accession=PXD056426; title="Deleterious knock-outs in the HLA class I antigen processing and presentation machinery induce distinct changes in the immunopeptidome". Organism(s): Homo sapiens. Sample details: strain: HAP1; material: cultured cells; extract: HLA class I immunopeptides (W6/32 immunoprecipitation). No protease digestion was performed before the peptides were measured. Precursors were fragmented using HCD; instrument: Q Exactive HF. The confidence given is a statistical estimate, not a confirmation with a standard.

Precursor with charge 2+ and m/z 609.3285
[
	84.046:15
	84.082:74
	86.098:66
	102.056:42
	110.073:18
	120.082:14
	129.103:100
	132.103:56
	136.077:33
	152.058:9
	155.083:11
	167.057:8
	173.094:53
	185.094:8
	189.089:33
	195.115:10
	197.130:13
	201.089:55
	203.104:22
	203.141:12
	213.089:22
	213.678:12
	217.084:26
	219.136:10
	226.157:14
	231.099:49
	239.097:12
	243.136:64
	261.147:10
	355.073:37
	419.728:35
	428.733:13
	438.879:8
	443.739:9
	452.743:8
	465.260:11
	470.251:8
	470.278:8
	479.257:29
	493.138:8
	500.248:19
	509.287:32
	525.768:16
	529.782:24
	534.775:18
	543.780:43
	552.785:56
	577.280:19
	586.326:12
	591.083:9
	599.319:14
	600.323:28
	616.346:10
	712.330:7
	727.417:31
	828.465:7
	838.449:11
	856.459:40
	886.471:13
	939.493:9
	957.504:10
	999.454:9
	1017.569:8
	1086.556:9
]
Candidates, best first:
1) AELREKETEL 0.99
Modified residues: none
Formula: C51H88N14O20
Calculated mass: 1216.6299 Da
Mass error: +10.3 ppm
Intensity explained: 61%
Bond coverage: 8 of 9
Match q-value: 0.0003
Organism: Homo sapiens
Precursor neutral mass: 1216.642 Da
Peak assignments: 84.082 -> immonium K-NH3, 86.098 -> immonium L/I, 243.136 -> y2-H2O, 132.103 -> y1, 201.089 -> b2, 173.094 -> a2, 231.099 -> ET internal, 543.780 -> b9(2+), 102.056 -> immonium E, 856.459 -> b7, 419.728 -> b7-H2O(2+), 509.287 -> y8(2+), 727.417 -> b6, 479.257 -> b8(2+), 600.323 -> p-H2O(2+), 213.089 -> ET-H2O internal, 203.104 -> ET-CO internal, 534.775 -> b9-H2O(2+), 84.046 -> immonium E-H2O, 599.319 -> b5, 428.733 -> b7(2+), 886.471 -> y7-H2O, 838.449 -> b7-H2O, 957.504 -> b8, 261.147 -> y2, 1086.556 -> b9, 939.493 -> b8-H2O, 443.739 -> y7-H2O(2+), 470.278 -> b4, 470.251 -> b8-H2O(2+), 452.743 -> y7(2+), 1017.569 -> y8, 828.465 -> a7